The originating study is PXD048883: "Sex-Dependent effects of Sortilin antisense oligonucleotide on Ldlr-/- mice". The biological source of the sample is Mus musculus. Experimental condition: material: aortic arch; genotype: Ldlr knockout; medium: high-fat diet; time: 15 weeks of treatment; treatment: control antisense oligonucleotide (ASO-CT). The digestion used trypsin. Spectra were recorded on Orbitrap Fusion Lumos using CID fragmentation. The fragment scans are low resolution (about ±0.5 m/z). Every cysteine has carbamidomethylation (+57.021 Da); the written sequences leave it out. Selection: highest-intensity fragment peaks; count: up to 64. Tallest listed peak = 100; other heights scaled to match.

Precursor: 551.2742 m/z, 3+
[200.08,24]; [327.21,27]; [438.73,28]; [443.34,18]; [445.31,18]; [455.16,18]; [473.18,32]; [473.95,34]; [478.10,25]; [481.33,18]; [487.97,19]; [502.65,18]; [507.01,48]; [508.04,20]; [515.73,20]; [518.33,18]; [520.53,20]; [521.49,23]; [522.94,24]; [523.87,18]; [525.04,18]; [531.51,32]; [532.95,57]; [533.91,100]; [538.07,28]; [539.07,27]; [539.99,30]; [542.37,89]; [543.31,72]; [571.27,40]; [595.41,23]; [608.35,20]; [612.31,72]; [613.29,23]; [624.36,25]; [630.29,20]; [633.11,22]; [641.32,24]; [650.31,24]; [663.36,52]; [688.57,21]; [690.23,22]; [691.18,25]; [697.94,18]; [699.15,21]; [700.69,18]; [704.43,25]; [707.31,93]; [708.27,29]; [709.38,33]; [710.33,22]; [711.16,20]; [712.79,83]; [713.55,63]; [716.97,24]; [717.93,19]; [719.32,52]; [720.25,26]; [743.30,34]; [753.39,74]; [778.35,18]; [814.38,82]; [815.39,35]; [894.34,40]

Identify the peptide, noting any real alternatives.
NLVTALSDMGDM(+15.99)LQK
Posterior probability: 99%

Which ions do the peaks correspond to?
ion	m/z
y5	650.31
y6	707.31
y9 2+	520.53
y12 2+	663.36
y13 2+	712.79
b3	327.21
b6	612.31
b8	814.38
b9 2+	473.18
b14 2+	753.39
y6-NH3	690.23
b5-H2O	481.33
a2	200.08
b6 M+1	613.29
y6 M+1	708.27
b8 M+1	815.39